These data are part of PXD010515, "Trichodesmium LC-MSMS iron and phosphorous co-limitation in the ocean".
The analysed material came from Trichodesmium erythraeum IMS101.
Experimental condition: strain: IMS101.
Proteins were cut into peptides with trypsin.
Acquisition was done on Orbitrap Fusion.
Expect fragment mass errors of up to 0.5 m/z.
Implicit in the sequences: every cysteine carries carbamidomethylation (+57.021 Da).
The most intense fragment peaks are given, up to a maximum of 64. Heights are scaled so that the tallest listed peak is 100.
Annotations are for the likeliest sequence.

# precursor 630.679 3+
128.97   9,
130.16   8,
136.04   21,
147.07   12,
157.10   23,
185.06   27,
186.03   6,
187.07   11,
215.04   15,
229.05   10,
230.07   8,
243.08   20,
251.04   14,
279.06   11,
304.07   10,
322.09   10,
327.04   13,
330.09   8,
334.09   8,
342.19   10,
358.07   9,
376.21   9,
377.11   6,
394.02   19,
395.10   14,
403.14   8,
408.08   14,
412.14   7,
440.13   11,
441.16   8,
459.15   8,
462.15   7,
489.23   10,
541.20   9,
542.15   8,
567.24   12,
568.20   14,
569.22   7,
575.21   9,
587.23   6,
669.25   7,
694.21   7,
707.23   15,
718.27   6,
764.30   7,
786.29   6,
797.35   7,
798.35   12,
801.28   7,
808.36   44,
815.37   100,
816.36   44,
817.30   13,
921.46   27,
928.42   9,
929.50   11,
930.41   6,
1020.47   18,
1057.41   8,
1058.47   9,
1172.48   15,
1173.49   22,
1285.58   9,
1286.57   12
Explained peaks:
136.04,imm. Y
147.07,y1
157.10,a2
185.06,b2
376.21,y3
408.08,y7(2+) or b8-H2O(2+)
489.23,y4
797.35,y7-H2O
798.35,y7-NH3
808.36,b15(2+)
815.37,y7
816.36,y7+i
928.42,y8
1172.48,y10 or b11
1285.58,y11
1286.57,b12
Top candidate: LAVGYTLDEIPNDITKK, 99%
Chemical formula: C85H140N20O28
Calculated monoisotopic mass: 1889.0146 Da
Intensity explained: 42%
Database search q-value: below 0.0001
Observed mass: 1889.015 Da
Order not fixed by the main ion series: L1-A2, V3-T6, L7-E9, P11-N12